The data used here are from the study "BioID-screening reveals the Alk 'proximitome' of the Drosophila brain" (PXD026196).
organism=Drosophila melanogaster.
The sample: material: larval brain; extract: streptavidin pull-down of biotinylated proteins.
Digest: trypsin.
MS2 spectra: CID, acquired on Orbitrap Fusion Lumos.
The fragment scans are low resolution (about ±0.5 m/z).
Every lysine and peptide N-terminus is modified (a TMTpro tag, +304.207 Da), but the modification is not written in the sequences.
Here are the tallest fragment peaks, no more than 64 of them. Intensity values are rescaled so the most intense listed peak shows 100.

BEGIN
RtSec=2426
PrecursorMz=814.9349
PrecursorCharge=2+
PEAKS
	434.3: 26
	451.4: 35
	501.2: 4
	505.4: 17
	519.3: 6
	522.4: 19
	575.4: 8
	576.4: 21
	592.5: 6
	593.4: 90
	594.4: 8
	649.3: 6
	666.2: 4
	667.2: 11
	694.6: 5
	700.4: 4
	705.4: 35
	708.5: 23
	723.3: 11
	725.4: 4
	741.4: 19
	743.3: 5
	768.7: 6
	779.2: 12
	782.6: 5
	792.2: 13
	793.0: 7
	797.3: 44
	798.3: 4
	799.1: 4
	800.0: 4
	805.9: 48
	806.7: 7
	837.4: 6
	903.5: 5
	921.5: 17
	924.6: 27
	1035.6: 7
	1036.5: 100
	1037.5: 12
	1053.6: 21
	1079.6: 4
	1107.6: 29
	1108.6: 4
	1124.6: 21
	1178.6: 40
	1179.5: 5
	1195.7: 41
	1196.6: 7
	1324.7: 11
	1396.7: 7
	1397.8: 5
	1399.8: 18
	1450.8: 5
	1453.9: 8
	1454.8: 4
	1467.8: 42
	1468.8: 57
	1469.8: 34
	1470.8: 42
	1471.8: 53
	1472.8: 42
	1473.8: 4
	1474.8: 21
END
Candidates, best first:
1. EAAESEDAAK, probability 99%
Mods: only the fixed ones; Share of listed intensity explained: 56%; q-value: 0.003; Protein match: Large ribosomal subunit protein eL13 (RpL13, P41126); Residues: 201-210; Organism: Drosophila melanogaster; Observed mass: 1627.855 Da
Peaks accounted for: 434.3 b1 | 451.4 y1 | 505.4 b2 or y2-NH3 | 522.4 y2 | 575.4 y3-H2O | 576.4 b3 | 593.4 y3 | 594.4 y3 isotope | 705.4 b4 | 708.5 y4 | 805.9 precursor-H2O^2 | 837.4 y5 | 903.5 b6-H2O | 921.5 b6 | 924.6 y6 | 1035.6 y7-H2O | 1036.5 b7 | 1037.5 b7 isotope | 1053.6 y7 | 1079.6 a8 | 1107.6 b8 | 1108.6 b8 isotope | 1124.6 y8 | 1178.6 b9 | 1179.5 b9 isotope | 1195.7 y9 | 1196.6 y9 isotope